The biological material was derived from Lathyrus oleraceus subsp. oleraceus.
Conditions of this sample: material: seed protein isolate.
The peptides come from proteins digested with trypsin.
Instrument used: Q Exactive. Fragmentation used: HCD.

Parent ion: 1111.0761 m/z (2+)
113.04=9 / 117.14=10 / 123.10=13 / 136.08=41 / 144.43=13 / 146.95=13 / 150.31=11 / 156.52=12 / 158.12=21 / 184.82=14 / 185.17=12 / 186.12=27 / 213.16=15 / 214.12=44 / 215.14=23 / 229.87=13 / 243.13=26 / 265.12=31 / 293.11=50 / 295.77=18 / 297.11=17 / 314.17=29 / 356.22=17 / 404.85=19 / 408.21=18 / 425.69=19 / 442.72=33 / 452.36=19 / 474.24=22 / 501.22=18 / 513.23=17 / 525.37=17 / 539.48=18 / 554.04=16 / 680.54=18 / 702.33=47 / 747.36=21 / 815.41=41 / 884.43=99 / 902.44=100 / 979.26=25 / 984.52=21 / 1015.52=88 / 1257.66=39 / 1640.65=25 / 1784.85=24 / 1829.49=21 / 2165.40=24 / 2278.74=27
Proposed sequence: (+229.16)-EDNNLSLIEYELVNVVE
Certainty: 0.90
Modifications: a TMT 6/10/11-plex tag on the N-terminus
Theoretical neutral mass: 2220.1364 Da
Precursor error: +0.5 ppm
Explained intensity: 38%
Cleavages seen: 6 of 16
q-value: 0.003
Precursor neutral mass: 2220.138 Da
Order not fixed by the main ion series: E1-D2, I8-E9, Y10-E17
Ions assigned:
136.08,Imm-Y
356.22,LIE internal
474.24,b2
702.33,b4
815.41,b5
884.43,b6-H2O
902.44,b6
1015.52,b7
1257.66,b9